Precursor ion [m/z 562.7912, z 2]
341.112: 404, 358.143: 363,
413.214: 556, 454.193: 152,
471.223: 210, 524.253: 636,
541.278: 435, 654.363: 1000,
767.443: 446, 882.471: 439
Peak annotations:
341.112 → b4-NH3
413.214 → y4
454.193 → b5-NH3
471.223 → b5
524.253 → y5-NH3
541.278 → y5
654.363 → y6
767.443 → y7
882.471 → y8
Top hit: GNADIIQISGH, probability 0.99
Mods: none; Calculated monoisotopic mass: 1123.5622 Da; Precursor mass error: +5.0 ppm; Share of listed intensity explained: 92%; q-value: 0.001; Precursor neutral mass: 1123.568 Da; Specificity: one end was not made by the enzyme; Order taken from the database: G1-A3, I8-H11

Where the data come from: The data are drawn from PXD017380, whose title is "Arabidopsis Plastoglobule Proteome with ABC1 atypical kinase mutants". The sample originates from Arabidopsis thaliana. The enzyme used for digestion was trypsin. The instrument was Q Exactive.